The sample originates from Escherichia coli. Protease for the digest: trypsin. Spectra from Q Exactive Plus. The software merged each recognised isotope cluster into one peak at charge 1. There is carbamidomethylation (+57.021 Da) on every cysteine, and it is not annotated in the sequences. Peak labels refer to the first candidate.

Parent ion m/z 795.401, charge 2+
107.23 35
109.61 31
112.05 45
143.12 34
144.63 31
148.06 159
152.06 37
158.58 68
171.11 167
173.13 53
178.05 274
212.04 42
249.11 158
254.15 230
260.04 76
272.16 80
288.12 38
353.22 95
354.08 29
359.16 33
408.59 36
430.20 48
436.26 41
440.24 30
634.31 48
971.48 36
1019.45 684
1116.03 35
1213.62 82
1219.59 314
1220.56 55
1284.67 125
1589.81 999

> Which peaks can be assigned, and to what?
148.06 [y1 +E], 249.11 [y2 +T], 1019.45 [y10], 171.11 [b2 +VA], 272.16 [b3 +T], 1213.62 [b12], 1284.67 [b13 +A], 288.12 [y3-H2O], 359.16 [y4-H2O], 254.15 [b3-H2O], 353.22 [b4-H2O], 440.24 [b5-H2O], 143.12 [a2]

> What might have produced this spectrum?
VATVSLPRSCAAAGTE
Match probability: 0.99